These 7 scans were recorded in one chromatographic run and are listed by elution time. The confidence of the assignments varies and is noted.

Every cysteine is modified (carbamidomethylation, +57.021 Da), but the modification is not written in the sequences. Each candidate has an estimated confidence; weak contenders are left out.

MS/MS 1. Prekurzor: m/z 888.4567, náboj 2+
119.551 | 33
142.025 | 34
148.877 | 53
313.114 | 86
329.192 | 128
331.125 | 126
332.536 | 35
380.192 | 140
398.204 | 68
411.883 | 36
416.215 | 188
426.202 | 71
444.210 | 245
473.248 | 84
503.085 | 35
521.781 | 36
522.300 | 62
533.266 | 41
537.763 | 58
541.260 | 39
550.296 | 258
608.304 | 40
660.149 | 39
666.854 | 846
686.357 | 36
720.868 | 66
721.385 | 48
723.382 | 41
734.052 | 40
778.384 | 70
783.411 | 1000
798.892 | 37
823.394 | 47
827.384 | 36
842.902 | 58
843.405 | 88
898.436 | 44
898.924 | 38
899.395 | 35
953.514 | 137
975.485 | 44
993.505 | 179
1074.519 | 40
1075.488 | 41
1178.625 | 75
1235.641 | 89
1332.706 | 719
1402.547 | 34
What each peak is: 329.192 y3 +PGR | 473.248 y5 +GS | 686.357 y8 +GGV | 783.411 y9 +P | 953.514 y11 +GI | 1178.625 y13 +PQ | 1235.641 y14 +G | 1332.706 y15 +P | 666.854 y15(2+) | 331.125 b4 | 444.210 b5 +L | 541.260 b6 +P | 823.394 b9 +GPQ | 993.505 b11 +GI | 313.114 b4-H2O | 426.202 b5-H2O | 975.485 b11-H2O | 416.215 a5 | 380.192 int. PGPQ | 550.296 int. PGPQGI
What it could be: {"GDTGLPGPQGIPGGVGSPGR": "probable"}
PTMs: none
Cleavages seen: 9 of 19
Source protein: Collagen alpha-1(XIV) chain (COL14A1, Q05707)
Protein's organism: Homo sapiens
Observed mass: 1774.899 Da

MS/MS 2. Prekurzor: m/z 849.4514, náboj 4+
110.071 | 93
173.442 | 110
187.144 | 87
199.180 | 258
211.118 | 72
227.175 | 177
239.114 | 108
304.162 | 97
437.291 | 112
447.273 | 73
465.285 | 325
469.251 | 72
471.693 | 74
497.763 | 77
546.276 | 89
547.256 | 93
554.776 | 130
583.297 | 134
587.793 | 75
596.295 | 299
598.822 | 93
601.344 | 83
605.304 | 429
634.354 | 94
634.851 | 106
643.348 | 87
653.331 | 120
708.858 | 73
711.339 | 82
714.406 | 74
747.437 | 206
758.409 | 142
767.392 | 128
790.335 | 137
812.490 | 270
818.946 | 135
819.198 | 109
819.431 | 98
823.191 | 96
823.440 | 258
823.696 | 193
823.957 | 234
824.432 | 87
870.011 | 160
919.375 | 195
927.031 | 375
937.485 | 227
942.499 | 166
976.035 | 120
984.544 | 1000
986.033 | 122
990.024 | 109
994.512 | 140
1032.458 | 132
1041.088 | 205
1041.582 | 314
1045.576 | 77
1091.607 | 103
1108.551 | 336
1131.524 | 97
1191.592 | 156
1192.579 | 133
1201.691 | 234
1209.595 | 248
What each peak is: -
What it could be: not identified
Observed mass: 3393.776 Da

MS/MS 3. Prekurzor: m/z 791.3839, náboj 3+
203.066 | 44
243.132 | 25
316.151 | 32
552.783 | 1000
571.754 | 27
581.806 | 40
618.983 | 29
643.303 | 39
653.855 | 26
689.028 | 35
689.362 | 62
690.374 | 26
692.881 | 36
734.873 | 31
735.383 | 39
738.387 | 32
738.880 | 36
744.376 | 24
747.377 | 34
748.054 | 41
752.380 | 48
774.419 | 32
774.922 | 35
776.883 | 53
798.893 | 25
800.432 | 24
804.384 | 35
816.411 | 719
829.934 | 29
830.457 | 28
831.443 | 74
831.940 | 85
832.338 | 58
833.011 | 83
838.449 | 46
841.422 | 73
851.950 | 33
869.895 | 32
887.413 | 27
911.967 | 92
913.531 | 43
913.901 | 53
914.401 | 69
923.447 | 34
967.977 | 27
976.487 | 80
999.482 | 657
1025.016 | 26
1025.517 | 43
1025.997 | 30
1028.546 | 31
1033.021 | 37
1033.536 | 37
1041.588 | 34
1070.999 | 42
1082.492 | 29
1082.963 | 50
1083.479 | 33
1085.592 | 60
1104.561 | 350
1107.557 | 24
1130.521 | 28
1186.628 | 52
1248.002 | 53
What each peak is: -
What it could be: not identified
Observed mass: 2371.130 Da

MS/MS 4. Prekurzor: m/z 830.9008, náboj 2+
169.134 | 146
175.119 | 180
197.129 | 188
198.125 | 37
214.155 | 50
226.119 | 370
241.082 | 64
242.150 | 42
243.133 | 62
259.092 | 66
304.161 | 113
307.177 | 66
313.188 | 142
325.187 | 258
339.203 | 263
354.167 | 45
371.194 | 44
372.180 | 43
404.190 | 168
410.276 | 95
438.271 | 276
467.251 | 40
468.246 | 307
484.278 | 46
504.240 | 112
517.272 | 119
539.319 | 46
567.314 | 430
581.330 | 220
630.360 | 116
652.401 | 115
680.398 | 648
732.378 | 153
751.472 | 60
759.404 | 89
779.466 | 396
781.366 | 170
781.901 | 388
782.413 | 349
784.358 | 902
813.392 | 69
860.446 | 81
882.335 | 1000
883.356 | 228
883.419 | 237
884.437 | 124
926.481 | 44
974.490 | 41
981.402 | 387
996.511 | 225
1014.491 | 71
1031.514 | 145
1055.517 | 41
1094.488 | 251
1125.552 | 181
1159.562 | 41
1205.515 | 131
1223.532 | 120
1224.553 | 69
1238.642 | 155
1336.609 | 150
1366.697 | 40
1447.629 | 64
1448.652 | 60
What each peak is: -
What it could be: not identified
Observed mass: 1659.787 Da

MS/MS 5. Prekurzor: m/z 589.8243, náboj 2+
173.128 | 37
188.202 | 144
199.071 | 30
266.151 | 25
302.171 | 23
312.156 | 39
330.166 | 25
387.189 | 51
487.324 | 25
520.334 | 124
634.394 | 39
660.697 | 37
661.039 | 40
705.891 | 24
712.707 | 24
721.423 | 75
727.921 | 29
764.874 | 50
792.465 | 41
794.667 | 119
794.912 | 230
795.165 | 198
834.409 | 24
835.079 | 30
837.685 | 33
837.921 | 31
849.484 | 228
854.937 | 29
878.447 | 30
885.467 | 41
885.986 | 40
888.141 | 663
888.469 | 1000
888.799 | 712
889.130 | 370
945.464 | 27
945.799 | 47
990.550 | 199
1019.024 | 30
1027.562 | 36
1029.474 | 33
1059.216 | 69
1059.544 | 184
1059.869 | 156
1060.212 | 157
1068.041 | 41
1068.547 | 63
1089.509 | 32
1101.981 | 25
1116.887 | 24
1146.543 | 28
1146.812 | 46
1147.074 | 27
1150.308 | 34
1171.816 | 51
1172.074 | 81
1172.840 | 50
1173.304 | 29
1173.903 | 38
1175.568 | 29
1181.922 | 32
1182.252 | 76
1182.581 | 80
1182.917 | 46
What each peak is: 487.324 y4 | 634.394 y5 +F | 721.423 y6 +S | 792.465 y7 +A | 849.484 y8 +G | 330.166 b3 +(ac)-SSL | 387.189 b4 +G | 199.071 b2-H2O | 312.156 b3-H2O | 302.171 a3
What it could be: {"(ac)-SSLGASFVQIK": "probable"}
PTMs: acetylation on the N-terminus
Cleavages seen: 5 of 10
Source protein: Mitogen-activated protein kinase kinase kinase 20 (MAP3K20, Q9NYL2)
Protein's organism: Homo sapiens
Observed mass: 1177.634 Da

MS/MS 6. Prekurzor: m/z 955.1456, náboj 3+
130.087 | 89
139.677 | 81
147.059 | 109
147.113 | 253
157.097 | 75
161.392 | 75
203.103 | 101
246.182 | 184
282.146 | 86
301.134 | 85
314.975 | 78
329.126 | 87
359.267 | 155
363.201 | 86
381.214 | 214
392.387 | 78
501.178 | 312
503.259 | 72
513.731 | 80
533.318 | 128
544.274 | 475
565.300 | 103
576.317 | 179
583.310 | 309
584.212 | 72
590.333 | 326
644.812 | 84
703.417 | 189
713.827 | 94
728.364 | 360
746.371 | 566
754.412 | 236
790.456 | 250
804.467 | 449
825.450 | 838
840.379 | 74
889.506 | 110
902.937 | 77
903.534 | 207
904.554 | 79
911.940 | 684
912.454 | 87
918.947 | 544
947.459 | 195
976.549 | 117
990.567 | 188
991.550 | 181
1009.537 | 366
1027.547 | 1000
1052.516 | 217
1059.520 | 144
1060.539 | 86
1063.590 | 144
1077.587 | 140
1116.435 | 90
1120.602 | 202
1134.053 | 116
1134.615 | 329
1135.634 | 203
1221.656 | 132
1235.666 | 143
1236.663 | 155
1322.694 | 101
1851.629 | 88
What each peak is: -
What it could be: not identified
Observed mass: 2862.415 Da

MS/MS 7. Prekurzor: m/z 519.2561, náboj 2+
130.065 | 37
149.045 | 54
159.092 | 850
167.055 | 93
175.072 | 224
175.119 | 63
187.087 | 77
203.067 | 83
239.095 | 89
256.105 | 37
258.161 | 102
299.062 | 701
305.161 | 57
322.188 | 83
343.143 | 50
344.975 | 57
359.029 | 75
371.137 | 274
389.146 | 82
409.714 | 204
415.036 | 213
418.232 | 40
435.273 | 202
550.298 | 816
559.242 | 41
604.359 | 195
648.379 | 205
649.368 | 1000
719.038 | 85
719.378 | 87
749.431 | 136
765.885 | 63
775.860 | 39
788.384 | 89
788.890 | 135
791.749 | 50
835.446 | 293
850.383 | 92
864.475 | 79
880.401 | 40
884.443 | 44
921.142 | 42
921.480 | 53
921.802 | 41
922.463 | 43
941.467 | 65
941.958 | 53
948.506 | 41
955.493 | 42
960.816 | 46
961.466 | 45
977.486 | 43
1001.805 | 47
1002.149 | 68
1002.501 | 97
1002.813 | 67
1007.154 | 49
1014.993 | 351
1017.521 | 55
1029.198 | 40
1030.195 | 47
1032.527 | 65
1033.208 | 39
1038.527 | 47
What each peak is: -
What it could be: no peptide assigned
Observed mass: 1036.498 Da

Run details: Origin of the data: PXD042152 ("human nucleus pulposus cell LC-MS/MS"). The sample is from Homo sapiens. The sample: material: nucleus pulposus cells; treatment: control IgG pull-down; extract: co-immunoprecipitate, SDS-PAGE in-gel digest. The digest was prepared with trypsin. The measurements used Q Exactive as the mass spectrometer and HCD for fragmentation.